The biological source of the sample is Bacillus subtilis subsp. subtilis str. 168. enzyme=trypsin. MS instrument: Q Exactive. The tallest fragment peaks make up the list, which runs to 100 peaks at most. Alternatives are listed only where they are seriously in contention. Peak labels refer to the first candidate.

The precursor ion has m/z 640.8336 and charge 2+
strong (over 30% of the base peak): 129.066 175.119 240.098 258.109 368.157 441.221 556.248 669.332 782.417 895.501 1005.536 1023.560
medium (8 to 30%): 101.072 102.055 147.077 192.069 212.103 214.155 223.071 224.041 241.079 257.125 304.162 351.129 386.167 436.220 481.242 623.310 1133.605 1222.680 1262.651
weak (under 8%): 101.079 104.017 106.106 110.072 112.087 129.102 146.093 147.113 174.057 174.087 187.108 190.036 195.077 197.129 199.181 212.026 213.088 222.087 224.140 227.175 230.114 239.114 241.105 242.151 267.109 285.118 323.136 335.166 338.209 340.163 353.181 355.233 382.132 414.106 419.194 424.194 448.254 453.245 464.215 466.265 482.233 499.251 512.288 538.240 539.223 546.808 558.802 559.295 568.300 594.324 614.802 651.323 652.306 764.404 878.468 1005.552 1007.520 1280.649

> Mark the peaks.
  175.119 y1
  304.162 y2
  441.221 y3
  556.248 y4
  669.332 y5
  335.166 y5++
  782.417 y6
  895.501 y7
  448.254 y7++
  1023.560 y8
  512.288 y8++
  258.109 b2
  386.167 b3
  499.251 b4
  424.194 y3-NH3
  538.240 y4-H2O
  539.223 y4-NH3
  651.323 y5-H2O
  652.306 y5-NH3
  764.404 y6-H2O
  878.468 y7-NH3
  1005.552 y8-H2O
  1133.605 y9-H2O
  240.098 b2-H2O
  241.079 b2-NH3
  368.157 b3-H2O
  481.242 b4-H2O
  594.324 b5-H2O
  102.055 a1
  230.114 a2
  199.181 LL-CO internal
  214.155 QL-CO internal
  227.175 LL internal
  239.114 HE-CO internal
  242.151 QL internal
  257.125 QQ internal
  267.109 HE internal
  355.233 QLL internal
  101.072 immonium Q
  110.072 immonium H
  112.087 immonium R-NH3

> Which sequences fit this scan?
EQQLLLDHER (confidence 99%)

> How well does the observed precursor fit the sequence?
We calculate m/z 640.8333, so the error is +0.5 ppm.

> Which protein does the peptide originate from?
Uncharacterized NAD(P)H oxidoreductase YrkL (yrkL, P54439), residues 50 to 59.